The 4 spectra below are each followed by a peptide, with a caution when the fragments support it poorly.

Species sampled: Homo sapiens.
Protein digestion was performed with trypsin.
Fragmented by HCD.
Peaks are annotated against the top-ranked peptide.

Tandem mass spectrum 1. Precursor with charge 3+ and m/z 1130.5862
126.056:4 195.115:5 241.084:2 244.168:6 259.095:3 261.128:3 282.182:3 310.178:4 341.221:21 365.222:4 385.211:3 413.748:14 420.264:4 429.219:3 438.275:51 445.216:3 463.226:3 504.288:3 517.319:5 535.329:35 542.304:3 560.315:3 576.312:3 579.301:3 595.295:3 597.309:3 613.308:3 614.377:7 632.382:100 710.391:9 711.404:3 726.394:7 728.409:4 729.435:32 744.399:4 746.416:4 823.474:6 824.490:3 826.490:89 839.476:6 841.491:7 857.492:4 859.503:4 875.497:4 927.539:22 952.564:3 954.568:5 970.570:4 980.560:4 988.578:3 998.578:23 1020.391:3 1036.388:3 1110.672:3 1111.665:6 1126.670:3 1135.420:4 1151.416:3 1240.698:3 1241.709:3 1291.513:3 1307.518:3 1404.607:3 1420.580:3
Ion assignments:
  632.38 y6
  826.49 y8
  438.28 y4
  535.33 y5
  729.44 y7
  998.58 y10
  927.54 y9
  341.22 y3
  413.75 y8(2+)
  244.17 y2
  1111.67 y11
  195.12 internal-PP
  420.26 y4-H2O
  875.50 b8
  970.57 b9-H2O
  857.49 b8-H2O
  365.22 y7(2+)
  744.40 b7-H2O
  980.56 y10-H2O
  445.22 b4-H2O
  259.10 internal-EE
  1241.71 y12 M+1
  261.13 b2
  1240.70 y12
  463.23 b4
  1126.67 b11-H2O
  385.21 internal-LGVD
  988.58 b9
  576.31 b5
  241.08 internal-EE-H2O
Peptide matches:
1. IM(ox)TTLSVLLGVDLGSMDEEEEIATPPPPPPPK, 0.85
2. IMTTLSVLLGVDLGSM(ox)DEEEEIATPPPPPPPK, 0.15
Molecular formula: C150H245N33O51S2
Monoisotopic mass: 3388.7034 Da

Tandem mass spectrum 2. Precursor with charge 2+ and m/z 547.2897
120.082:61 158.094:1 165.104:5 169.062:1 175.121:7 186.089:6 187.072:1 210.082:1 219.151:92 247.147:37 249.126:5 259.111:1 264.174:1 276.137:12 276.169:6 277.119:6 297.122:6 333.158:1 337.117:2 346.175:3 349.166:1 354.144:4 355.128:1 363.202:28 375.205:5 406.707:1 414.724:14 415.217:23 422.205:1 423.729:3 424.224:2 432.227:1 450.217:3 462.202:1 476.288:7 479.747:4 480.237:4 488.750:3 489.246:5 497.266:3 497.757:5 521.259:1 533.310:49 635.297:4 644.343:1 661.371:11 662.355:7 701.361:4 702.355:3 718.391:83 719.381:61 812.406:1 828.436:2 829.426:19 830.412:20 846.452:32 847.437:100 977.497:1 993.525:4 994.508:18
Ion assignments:
  847.44 y8
  219.15 a2
  120.08 imm. F
  719.38 y7
  533.31 y5
  247.15 b2
  363.20 y3
  415.22 y8-H2O(2+)
  830.41 y8-NH3
  829.43 y8-H2O
  994.51 y9
  276.14 internal-FQ
  662.36 y6
  175.12 y1
  476.29 y4
  186.09 internal-QG
  276.17 y2
  489.25 y9-NH3(2+)
  375.21 b3
  497.76 y9(2+)
  701.36 y7-H2O
  488.75 y9-H2O(2+)
  702.36 y7-NH3
  346.18 y3-NH3
  424.22 y8(2+)
  187.07 internal-GQ(deam)
  432.23 b4
  158.09 y1-NH3
  462.20 internal-FQGQ(deam)
  333.16 internal-FQG
  644.34 y6-H2O
Peptide matches:
1. VFQGQ(deam)GLSTR, 0.99
Molecular formula: C47H76N14O16
Monoisotopic mass: 1092.5564 Da

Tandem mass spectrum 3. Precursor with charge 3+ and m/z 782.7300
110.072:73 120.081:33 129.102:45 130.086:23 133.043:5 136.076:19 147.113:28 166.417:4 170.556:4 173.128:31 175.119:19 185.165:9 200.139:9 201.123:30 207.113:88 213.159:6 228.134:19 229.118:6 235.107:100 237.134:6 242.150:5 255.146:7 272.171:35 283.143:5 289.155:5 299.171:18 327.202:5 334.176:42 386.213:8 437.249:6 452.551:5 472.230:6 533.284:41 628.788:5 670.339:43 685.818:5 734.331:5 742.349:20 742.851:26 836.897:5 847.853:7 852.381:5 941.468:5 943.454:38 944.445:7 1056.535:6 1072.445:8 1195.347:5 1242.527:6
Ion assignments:
  235.11 b2
  207.11 a2
  110.07 imm. H
  670.34 y5
  334.18 b3
  533.28 y4
  943.45 y7
  272.17 y2
  120.08 imm. F
  175.12 y1
  228.13 internal-LN
  185.17 internal-VL-CO
  200.14 internal-LN-CO
  386.21 y3
  255.15 y2-NH3
  472.23 y7(2+)
  1056.54 y8
  213.16 internal-VL
  836.90 y14(2+)
  327.20 internal-VLN
  133.04 imm. C(cam)
Peptide matches:
1. SFVLNLGKDSN(deam)NLC(cam)LHFNPR, 0.50
2. SFVLNLGKDSNN(deam)LC(cam)LHFNPR, 0.30
3. SFVLNLGKDSNNLC(cam)LHFNPR selected as M+1, 0.10
4. SFVLN(deam)LGKDSNNLC(cam)LHFNPR, 0.05

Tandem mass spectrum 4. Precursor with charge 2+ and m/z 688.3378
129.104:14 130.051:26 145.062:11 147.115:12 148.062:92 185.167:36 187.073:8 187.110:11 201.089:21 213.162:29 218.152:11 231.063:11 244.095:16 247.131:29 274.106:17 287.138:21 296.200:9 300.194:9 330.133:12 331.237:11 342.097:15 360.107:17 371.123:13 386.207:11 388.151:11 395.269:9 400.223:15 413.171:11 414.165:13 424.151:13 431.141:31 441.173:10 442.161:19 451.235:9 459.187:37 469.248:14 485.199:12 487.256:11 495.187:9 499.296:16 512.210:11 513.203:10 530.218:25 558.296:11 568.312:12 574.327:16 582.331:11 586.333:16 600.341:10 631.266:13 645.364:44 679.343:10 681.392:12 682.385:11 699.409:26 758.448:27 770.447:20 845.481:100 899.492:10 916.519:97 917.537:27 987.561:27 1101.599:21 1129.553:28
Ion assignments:
  845.48 y8
  916.52 y9
  645.36 y6
  459.19 b5
  987.56 y10
  758.45 y7
  1101.60 y11
  442.16 b5-NH3
  274.11 b3
  574.33 y5
  244.10 internal-EN
  129.10 y1-H2O
  371.12 b4-NH3
  147.12 y1
  331.24 y3
  145.06 b2
  218.15 y2
  386.21 internal-SLAN
  388.15 b4
  512.21 b6-H2O
  899.49 y9-NH3
  441.17 b5-H2O
  679.34 prec-NH3(2+)
  513.20 b6-NH3
  187.07 internal-GE
Peptide matches:
1. SGENAASLANELAK selected as M+1, 0.90
Molecular formula: C56H95N17O23
Monoisotopic mass: 1373.6787 Da